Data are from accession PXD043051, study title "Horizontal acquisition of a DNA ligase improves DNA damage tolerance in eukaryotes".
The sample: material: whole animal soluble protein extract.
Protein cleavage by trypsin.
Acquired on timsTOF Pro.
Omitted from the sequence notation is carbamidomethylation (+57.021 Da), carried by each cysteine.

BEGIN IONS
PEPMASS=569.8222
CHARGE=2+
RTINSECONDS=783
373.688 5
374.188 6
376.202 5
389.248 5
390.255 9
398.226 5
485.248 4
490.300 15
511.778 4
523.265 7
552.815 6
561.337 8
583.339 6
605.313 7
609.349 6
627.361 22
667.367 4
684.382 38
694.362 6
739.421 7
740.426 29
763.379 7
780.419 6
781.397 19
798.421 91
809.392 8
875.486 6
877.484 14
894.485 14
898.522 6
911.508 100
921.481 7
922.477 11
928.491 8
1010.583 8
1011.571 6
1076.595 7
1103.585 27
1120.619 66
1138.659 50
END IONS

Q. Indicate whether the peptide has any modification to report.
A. Nope.

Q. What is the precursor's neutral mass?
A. With 1.00728 as the proton mass, (m/z − 1.00728) × 2 = 1137.630 Da.

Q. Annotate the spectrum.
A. 389.25 y3; 490.30 y4; 609.35 y5-H2O; 627.36 y5; 684.38 y6; 780.42 y7-H2O; 781.40 y7-NH3; 798.42 y7; 894.49 y8-NH3; 911.51 y8; 1010.58 y9

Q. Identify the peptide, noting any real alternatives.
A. QVLNGHTLTR
Reliability: almost certain